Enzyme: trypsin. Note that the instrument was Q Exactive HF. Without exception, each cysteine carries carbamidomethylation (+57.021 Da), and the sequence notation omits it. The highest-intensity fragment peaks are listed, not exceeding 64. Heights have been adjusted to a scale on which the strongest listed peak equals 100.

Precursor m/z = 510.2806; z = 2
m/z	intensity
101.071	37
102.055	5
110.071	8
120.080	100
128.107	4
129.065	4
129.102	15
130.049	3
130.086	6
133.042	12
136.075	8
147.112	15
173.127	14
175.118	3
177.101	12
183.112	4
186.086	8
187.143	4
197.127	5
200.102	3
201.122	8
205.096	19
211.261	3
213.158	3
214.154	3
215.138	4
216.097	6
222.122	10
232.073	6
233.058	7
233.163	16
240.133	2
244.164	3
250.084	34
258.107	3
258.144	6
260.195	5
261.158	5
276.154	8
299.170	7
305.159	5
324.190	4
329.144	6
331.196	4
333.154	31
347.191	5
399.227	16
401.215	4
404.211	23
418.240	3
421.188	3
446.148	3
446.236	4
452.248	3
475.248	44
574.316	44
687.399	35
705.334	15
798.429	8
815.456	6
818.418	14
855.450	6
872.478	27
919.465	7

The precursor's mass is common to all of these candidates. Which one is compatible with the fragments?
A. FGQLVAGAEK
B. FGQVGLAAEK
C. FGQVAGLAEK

A, which is FGQLVAGAEK.

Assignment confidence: 99%
Peaks accounted for: 101.07 Q immonium | 102.06 E immonium | 120.08 F immonium | 129.07 int AG | 129.10 y1-H2O | 130.09 y1-NH3 | 147.11 y1 | 177.10 a2 | 186.09 int GQ | 200.10 int AGA | 205.10 b2 | 213.16 int LV | 258.11 int GAE | 258.14 y2-H2O | 276.15 y2 | 299.17 int GQL | 305.16 a3 | 329.14 int AGAE | 333.15 b3 | 347.19 y3 | 399.23 y8-H2O++ | 404.21 y4 | 418.24 a4 | 446.24 b4 | 475.25 y5 | 574.32 y6 | 687.40 y7 | 798.43 y8-NH3 | 815.46 y8 | 855.45 y9-NH3 | 872.48 y9